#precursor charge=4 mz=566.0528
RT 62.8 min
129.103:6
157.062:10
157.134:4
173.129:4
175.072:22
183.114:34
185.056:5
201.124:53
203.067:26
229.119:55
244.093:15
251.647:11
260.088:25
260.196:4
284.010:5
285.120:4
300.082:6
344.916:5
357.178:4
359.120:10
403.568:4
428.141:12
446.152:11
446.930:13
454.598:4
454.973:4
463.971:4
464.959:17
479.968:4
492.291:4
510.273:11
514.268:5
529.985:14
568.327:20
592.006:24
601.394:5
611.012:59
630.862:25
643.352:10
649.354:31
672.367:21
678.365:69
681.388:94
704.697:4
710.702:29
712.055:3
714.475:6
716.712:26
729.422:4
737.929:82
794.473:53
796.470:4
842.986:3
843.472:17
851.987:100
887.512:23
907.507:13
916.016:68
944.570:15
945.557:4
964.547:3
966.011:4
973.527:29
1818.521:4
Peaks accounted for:
| m/z | ion |
|---|---|
| 175.072 | internal DS-CO |
| 185.056 | internal DS-H2O |
| 201.124 | a2 |
| 203.067 | internal DS |
| 229.119 | b2 |
| 244.093 | internal DGA |
| 251.647 | y4 2+ |
| 260.088 | internal SDG |
| 357.178 | internal GADL |
| 359.120 | internal DGAD |
| 454.598 | y11 3+ |
| 492.291 | y12 3+ |
| 510.273 | y8 2+ |
| 529.985 | y13 3+ |
| 568.327 | y14 3+ |
| 592.006 | y15 3+ |
| 611.012 | y16 3+ |
| 630.862 | y10 2+ |
| 649.354 | y17 3+ |
| 681.388 | y11 2+ |
| 716.712 | y19 3+ |
| 729.422 | y12-NH3 2+ |
| 737.929 | y12 2+ |
| 794.473 | y13 2+ |
| 842.986 | y14-H2O 2+ |
| 843.472 | y14-NH3 2+ |
| 851.987 | y14 2+ |
| 887.512 | y15 2+ |
| 907.507 | y16-NH3 2+ |
| 916.016 | y16 2+ |
| 973.527 | y17 2+ |
ID: LDSDGADLLTKLLQFEGRNR - 99%
Modified residues: none
Theoretical neutral mass: 2260.1812 Da
Precursor mass error: +0.4 ppm
Explained intensity: 73%
Backbone bonds with an ion: 12 of 19
From protein: Cyclin-dependent kinase 16 (CDK16, Q00536)
Taxon: Homo sapiens
Observed mass: 2260.182 Da

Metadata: Sample species: Homo sapiens. Digestion of the proteins employed trypsin. Fragmentation was carried out by HCD.